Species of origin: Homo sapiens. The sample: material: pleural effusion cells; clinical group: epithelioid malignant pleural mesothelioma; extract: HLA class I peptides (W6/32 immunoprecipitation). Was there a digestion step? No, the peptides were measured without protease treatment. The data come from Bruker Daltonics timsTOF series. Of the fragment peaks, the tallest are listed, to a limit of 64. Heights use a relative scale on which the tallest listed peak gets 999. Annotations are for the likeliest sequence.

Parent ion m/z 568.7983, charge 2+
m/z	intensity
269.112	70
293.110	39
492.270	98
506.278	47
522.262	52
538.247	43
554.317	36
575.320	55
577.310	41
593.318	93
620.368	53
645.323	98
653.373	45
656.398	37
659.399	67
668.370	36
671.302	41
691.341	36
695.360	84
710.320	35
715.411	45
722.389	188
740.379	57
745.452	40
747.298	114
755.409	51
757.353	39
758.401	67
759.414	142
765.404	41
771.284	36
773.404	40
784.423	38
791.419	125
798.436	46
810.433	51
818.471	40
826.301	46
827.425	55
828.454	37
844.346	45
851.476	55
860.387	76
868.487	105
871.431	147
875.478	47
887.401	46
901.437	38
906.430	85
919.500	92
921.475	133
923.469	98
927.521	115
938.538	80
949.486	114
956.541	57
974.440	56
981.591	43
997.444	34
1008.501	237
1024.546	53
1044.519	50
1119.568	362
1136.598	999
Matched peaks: 269.112 -> y2 +SY, 645.323 -> y5 +KTF, 758.401 -> y6 +L, 921.475 -> y7 +Y, 1008.501 -> y8 +S, 492.270 -> b4, 620.368 -> b5 +K, 868.487 -> b7 +TF, 740.379 -> y6-H2O, 851.476 -> b7-NH3, 1136.598 -> prec
Assignment: KSYLKTFSY
Estimated probability: 0.99
Modified residues: none
Calculated monoisotopic mass: 1135.5914 Da
Matched intensity: 35%
Cleavages seen: 6 of 8
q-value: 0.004
Protein: Aminopeptidase Q (LVRN, Q6Q4G3)
Position in protein: 527-535
Species: Homo sapiens
Precursor neutral mass: 1135.582 Da